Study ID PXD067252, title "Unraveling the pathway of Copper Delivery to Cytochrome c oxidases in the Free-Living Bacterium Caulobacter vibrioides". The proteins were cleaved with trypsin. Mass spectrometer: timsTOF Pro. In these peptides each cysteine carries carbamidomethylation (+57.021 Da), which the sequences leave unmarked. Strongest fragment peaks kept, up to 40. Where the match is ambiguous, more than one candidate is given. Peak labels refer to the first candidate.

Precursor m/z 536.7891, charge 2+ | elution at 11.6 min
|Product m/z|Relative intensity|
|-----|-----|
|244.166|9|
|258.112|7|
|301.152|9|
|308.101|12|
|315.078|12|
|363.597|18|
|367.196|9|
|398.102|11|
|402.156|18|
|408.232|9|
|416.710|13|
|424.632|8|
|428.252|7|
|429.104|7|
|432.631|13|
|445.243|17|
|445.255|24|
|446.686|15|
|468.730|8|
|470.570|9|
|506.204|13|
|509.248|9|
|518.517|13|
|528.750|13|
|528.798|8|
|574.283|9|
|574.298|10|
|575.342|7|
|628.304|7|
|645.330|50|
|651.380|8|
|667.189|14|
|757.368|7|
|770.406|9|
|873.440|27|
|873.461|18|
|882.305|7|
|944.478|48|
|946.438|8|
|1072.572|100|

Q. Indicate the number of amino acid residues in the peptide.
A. Length: 10 residues.

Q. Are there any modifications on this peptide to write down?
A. The answer is no.

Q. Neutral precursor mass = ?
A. By the relation M = (m/z − 1.00728) × 2, M is 1071.564 Da.

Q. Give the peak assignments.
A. 428.252 [b4]; 445.255 [y4]; 574.298 [y5]; 628.304 [y6-17]; 645.330 [y6]; 770.406 [b8]; 873.440 [y8]; 944.478 [y9]; 1072.572 [parent]

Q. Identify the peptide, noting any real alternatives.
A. KAVEAEAAQR, 0.99

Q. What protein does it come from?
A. ABC transporter ATP-binding protein (CCNA_02670, A0A0H3C9N0), residues 226 to 235.

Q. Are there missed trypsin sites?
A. Yes, 1: after K1.